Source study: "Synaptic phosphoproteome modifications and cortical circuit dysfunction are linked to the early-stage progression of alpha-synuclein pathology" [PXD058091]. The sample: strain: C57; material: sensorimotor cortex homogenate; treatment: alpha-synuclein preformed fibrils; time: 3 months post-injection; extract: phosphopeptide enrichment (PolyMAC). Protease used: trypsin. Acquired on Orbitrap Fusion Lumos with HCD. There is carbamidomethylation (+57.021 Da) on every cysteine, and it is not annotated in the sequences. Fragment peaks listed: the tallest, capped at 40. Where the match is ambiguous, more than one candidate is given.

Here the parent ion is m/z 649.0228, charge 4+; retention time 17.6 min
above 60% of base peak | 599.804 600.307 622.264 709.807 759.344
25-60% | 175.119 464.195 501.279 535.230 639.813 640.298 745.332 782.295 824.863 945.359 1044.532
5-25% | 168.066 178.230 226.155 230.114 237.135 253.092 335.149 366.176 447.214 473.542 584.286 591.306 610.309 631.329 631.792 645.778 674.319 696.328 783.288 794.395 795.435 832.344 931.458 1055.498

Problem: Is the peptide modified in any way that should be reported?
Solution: None to report.

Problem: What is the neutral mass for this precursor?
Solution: Result 2592.062 Da; calc: (m/z − 1.00728) × 4.

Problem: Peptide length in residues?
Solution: Residues: 20.

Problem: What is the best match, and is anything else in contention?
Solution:
* KDLHQNCPHCQVMYCSAECR	0.99

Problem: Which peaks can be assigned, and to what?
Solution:
- 175.119: y1
- 335.149: y2
- 366.176: int. DLH
- 464.195: y3
- 473.542: b11+++
- 535.230: y4
- 622.264: y5
- 645.778: b10++
- 709.807: b11++
- 759.344: b12++
- 782.295: y6
- 824.863: b13++
- 945.359: y7

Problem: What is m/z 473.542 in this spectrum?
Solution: That peak, m/z 473.542, is b11+++: the first 11 residues (KDLHQNCPHCQ), charge 3+.

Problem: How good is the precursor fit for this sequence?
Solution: The error is +2.8 ppm relative to the theoretical m/z of 649.0210.

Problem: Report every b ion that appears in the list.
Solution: b10, b11, b12 and b13.